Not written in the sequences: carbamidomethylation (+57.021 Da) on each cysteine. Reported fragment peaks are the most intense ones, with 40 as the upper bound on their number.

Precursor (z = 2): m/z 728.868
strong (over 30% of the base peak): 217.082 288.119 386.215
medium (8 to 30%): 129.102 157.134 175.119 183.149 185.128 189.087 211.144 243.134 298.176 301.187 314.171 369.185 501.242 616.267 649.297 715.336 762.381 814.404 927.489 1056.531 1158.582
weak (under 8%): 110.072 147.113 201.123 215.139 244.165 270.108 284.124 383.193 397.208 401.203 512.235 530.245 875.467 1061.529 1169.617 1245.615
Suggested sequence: SEALELVVDDPNR
Confidence in the match: near certain
Formula: C61H101N17O24; Backbone bonds with an ion: 10 of 12; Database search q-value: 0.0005; Order not fixed by the main ion series: S1-E2, P11-N12
Peak identities: y1+ at 175.12, y3+ at 386.22, y4+ at 501.24, y5+ at 616.27, y6+ at 715.34, y7+ at 814.40, y8+ at 927.49, y9+ at 1056.53, y10+ at 1169.62, b2+ at 217.08, b3+ at 288.12, b4+ at 401.20, b5+ at 530.25, y3-NH3+ at 369.19, b3-H2O+ at 270.11, b4-H2O+ at 383.19, b5-H2O+ at 512.24, a2+ at 189.09, internal AL-CO at 157.13, internal AL at 185.13, internal LE-CO at 215.14, internal LE at 243.13, internal EAL at 314.17

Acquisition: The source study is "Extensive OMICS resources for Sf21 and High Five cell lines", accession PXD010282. The study's record names Spodoptera frugiperda and Trichoplusia ni. The sample: strain: Sf21; material: cells; extract: tryptic peptides, high pH reversed-phase prefractionated; method: MaxQuant Andromeda peak list, HCD FTMS. The protease used was trypsin. Peaks come from MaxQuant's processed lists, in which most multiply charged fragments are given as 1+.